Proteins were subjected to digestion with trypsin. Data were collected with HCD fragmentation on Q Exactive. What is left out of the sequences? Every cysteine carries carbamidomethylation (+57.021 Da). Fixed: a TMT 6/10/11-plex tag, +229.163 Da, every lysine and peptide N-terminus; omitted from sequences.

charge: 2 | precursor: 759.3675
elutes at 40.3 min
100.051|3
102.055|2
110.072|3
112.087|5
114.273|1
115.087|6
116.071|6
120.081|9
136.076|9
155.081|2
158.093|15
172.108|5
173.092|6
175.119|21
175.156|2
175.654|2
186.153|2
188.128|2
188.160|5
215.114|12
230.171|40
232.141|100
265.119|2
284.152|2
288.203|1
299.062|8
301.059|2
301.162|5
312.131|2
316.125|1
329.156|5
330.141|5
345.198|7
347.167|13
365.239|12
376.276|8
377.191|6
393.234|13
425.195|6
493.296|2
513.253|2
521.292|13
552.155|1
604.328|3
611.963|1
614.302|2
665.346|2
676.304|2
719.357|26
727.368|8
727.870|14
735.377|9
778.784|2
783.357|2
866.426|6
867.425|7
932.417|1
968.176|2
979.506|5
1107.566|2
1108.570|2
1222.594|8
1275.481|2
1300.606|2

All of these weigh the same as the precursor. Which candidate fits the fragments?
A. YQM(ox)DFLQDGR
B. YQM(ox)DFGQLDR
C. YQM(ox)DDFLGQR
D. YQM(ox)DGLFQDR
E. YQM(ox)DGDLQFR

YQM(ox)DFLQDGR, labeled A.

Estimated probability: 0.99
Annotation:
| m/z | ion |
|---|---|
| 175.12 | y1 |
| 232.14 | y2 |
| 347.17 | y3 |
| 735.38 | y6 |
| 393.23 | b1 |
| 521.29 | b2 |
| 783.36 | b4 |
| 158.09 | y1-NH3 |
| 215.11 | y2-NH3 |
| 329.16 | y3-H2O |
| 330.14 | y3-NH3 |
| 604.33 | b3-CH4SO |
| 719.36 | b4-CH4SO |
| 866.43 | b5-CH4SO |
| 979.51 | b6-CH4SO |
| 1107.57 | b7-CH4SO |
| 1222.59 | b8-CH4SO |
| 365.24 | a1 |
| 493.30 | a2 |
| 727.37 | precursor-CH4SO++ |
| 112.09 | R-NH3 immonium |
| 120.08 | F immonium |
| 136.08 | Y immonium |
| 230.17 | cleaved tag |
| 727.87 | precursor-CH4SO++ isotope |
| 1108.57 | b7-CH4SO isotope |